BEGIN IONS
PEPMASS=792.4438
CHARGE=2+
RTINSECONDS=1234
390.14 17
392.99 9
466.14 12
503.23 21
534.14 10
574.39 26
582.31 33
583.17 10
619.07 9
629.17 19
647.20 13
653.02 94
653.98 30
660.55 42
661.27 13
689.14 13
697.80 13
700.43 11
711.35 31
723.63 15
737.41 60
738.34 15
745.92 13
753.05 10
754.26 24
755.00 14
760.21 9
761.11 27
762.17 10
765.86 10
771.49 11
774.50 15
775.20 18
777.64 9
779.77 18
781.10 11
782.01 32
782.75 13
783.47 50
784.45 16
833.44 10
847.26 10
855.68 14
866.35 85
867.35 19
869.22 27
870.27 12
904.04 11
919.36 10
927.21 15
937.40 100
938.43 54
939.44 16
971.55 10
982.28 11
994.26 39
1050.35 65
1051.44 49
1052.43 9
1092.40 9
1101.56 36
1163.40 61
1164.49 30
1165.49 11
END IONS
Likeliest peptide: YTGVLLAEYALSKR
Confidence: very strong
Molecular formula: C73H118N18O21 | Calculated monoisotopic mass: 1582.8719 Da | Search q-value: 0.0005 | Precursor neutral mass: 1582.873 Da
Assignments: 390.14 -> y3, 503.23 -> y4, 574.39 -> y5, 737.41 -> y6, 866.35 -> y7, 937.40 -> y8, 1050.35 -> y9, 1163.40 -> y10, 582.31 -> y10 2+, 660.55 -> y12 2+, 711.35 -> y13 2+, 534.14 -> b5, 647.20 -> b6, 847.26 -> b8, 919.36 -> y8-H2O, 629.17 -> b6-H2O, 783.47 -> precursor-H2O 2+, 738.34 -> y6 isotope, 867.35 -> y7 isotope, 938.43 -> y8 isotope, 1051.44 -> y9 isotope, 1164.49 -> y10 isotope

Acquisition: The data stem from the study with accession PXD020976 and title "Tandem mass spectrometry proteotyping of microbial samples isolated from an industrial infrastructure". The protease used was trypsin. What were the spectra measured on? LTQ Orbitrap. Low-resolution MS/MS; allow 0.5 m/z on fragment masses.